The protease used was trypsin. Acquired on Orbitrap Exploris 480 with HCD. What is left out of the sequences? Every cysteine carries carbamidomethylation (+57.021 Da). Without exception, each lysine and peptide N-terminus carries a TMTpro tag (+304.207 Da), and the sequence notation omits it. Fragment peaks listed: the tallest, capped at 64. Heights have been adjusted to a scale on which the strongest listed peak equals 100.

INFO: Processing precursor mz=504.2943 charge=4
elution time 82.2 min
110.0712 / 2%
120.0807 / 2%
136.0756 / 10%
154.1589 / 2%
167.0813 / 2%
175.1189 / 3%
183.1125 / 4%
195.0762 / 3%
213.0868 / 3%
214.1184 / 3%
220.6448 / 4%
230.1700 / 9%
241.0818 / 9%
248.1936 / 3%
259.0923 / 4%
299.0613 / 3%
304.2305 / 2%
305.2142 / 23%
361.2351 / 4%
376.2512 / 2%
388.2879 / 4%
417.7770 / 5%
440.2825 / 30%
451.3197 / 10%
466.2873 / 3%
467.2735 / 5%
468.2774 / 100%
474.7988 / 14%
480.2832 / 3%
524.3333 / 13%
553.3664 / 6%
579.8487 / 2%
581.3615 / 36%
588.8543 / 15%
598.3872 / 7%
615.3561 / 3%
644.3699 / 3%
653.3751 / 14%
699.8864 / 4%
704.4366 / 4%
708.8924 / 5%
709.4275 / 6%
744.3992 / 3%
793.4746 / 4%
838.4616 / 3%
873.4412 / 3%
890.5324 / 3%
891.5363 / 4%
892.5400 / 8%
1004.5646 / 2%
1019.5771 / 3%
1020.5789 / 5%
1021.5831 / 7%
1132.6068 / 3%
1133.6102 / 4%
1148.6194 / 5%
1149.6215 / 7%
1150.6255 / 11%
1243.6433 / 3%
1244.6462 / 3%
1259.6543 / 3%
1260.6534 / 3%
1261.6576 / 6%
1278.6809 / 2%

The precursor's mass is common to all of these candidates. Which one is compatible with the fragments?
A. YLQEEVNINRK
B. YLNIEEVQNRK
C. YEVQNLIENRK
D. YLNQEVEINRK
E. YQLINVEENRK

A. Matches (b and y ions) = 10 for A, 5 for B, 4 for C, 5 for D and 5 for E.

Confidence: 99%
Peak labels: 451.3197 (y1) | 361.2351 (y3^2) | 417.7770 (y4^2) | 474.7988 (y5^2) | 524.3333 (y6^2) | 588.8543 (y7^2) | 653.3751 (y8^2) | 468.2774 (b1) | 581.3615 (b2) | 838.4616 (b4) | 704.4366 (y3-NH3) | 466.2873 (y5-NH3^2) | 579.8487 (y7-H2O^2) | 644.3699 (y8-H2O^2) | 708.8924 (y9-NH3^2) | 440.2825 (a1) | 553.3664 (a2) | 214.1184 (internal VN) | 241.0818 (internal EE-H2O) | 259.0923 (internal EE) | 136.0756 (immonium Y) | 305.2142 (cleaved tag)